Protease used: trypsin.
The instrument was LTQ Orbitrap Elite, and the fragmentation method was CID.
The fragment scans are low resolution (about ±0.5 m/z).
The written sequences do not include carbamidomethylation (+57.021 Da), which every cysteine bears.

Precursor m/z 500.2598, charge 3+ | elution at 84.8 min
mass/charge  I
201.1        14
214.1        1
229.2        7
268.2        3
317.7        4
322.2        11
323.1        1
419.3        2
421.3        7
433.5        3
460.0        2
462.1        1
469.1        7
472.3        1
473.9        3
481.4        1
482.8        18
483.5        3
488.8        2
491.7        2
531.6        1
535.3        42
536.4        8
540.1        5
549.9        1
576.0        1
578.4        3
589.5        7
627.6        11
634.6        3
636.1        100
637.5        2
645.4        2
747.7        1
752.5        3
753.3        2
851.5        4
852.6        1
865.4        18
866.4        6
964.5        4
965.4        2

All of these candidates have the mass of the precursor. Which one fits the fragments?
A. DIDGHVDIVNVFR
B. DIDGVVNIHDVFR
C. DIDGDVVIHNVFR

A. Count the b and y ions that match: 20 for A, 10 for B and 12 for C.

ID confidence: 99%
Explained peaks: 201.1 (a2 or b4(2+)) | 229.2 (b2) | 268.2 (y4(2+)) | 317.7 (y5(2+)) | 322.2 (y2) | 421.3 (y3) | 433.5 (b8(2+)) | 473.9 (b9-H2O(2+)) | 482.8 (b9(2+)) | 535.3 (y4) | 536.4 (y4 13C) | 578.4 (y10(2+)) | 589.5 (b11(2+)) | 636.1 (y11(2+)) | 752.5 (b7) | 865.4 (b8) | 866.4 (b8 13C) | 964.5 (b9) | 965.4 (b9 13C)